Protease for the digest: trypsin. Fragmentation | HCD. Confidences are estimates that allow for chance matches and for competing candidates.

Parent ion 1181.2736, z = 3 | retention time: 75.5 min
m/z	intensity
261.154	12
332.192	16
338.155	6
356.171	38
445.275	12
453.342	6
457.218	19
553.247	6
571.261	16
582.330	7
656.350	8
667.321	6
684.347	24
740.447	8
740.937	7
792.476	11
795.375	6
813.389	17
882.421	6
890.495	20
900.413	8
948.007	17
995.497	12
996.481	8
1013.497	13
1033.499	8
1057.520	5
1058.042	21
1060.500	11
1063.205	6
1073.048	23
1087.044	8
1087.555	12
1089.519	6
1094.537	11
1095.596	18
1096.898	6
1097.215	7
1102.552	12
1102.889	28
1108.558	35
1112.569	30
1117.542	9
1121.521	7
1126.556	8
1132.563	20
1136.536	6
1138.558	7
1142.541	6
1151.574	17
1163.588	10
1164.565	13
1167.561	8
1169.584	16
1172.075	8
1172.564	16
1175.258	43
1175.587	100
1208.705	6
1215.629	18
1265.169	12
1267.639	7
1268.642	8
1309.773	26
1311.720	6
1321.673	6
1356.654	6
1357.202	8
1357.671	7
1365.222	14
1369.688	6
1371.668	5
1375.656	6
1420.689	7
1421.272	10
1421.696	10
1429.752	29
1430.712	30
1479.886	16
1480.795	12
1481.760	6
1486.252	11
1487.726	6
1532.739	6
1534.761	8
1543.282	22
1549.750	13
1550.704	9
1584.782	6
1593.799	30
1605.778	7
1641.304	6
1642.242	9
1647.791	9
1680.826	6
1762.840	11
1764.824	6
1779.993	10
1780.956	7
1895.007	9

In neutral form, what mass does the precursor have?
Taking the proton mass 1.00728 off the m/z and then multiplying by 3 gives 3540.799 Da.

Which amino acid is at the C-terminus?
Residue: lysine (K).

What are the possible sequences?
#1 FAHTNIESLVKEYDDNGEGITIFRPLHLANK | very strong

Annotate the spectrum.
y2 = 261.154, y3 = 332.192, b3-H2O = 338.155, b3 = 356.171, y4 = 445.275, b4 = 457.218, b5-H2O = 553.247, b5 = 571.261, y5 = 582.330, a6 = 656.350, b6-NH3 = 667.321, b6 = 684.347, y13++ = 740.447, y7 = 792.476, b7-H2O = 795.375, b7 = 813.389, b8-H2O = 882.421, y16++ = 890.495, b8 = 900.413, y17++ = 948.007, b9-H2O = 995.497, b9-NH3 = 996.481, b9 = 1013.497, b19++ = 1060.500, y19++ = 1087.044, y19++ 13C = 1087.555, b10 = 1112.569, y20++ = 1151.574, b21++ = 1167.561, parent-H2O+++ = 1175.258, parent-NH3+++ = 1175.587, y10 = 1208.705, y21++ = 1215.629, y22++ = 1265.169, y11 = 1309.773, y24++ = 1365.222, b12 = 1369.688, b24++ = 1375.656, y25++ = 1429.752, y13 = 1479.886, y26++ = 1486.252, y27-NH3++ = 1534.761, y27++ = 1543.282, y28++ = 1593.799, b29++ = 1641.304, b14 = 1647.791, b15 = 1762.840, y16 = 1779.993, y17 = 1895.007

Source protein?
Protein disulfide-isomerase A3 (Pdia3, P27773), residues 184 to 214.